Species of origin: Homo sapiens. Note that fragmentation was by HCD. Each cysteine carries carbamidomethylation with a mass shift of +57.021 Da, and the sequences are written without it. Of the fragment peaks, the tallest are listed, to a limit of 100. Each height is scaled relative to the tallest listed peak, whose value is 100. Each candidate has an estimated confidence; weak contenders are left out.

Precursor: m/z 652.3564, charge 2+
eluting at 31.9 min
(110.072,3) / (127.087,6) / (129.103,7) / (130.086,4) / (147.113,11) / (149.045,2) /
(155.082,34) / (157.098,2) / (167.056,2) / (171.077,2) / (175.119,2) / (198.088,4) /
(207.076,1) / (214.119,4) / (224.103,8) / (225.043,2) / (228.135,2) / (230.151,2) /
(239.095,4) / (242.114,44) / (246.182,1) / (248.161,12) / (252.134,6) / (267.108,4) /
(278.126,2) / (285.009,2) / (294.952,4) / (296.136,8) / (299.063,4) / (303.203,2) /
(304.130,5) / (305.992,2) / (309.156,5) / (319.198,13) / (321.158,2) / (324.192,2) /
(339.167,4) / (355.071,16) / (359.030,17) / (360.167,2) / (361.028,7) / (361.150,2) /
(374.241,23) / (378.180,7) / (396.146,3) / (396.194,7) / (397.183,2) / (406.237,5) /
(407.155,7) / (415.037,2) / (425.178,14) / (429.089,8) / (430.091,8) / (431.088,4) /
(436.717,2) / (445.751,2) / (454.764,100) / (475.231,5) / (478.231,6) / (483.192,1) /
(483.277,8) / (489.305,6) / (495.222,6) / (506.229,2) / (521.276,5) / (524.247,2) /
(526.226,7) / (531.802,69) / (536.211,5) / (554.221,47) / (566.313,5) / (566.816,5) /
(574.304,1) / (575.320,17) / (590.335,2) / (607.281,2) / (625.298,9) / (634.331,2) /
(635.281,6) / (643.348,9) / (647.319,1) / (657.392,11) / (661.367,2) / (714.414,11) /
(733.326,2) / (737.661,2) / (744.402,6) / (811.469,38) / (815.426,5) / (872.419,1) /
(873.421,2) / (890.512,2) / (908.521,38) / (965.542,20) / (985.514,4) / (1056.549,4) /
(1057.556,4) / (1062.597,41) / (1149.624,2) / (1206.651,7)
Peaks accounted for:
  147.113 y1
  248.161 y2
  319.198 y3
  489.305 y5
  657.392 y7
  714.414 y8
  811.469 y9
  406.237 y9²⁺
  908.521 y10
  454.764 y10²⁺
  965.542 y11
  483.277 y11²⁺
  1062.597 y12
  531.802 y12²⁺
  1149.624 y13
  575.320 y13²⁺
  1206.651 y14
  155.082 b2
  242.114 b3
  339.167 b4
  396.194 b5
  647.319 b8
  872.419 b11
  985.514 b12
  1056.549 b13
  129.103 y1-H2O
  130.086 y1-NH3
  230.151 y2-H2O
  890.512 y10-H2O
  566.313 y13-H2O²⁺
  224.103 b3-H2O
  321.158 b4-H2O
  378.180 b5-H2O
  475.231 b6-H2O
  127.087 a2
  214.119 a3
  643.348 p-H2O²⁺
  252.134 int(PGP)
  309.156 int(GPPG)
  566.816 y13-H2O²⁺+i
  1057.556 b13+i
Shortlist:
1) PGSPGPPGPAGIATK, probability 0.99
Molecular formula: C58H94N16O18
Monoisotopic mass: 1302.6932 Da
Intensity explained: 66%
Cleavages seen: 13 of 14
Organism: Homo sapiens
Stretches of unproven order: P9-A10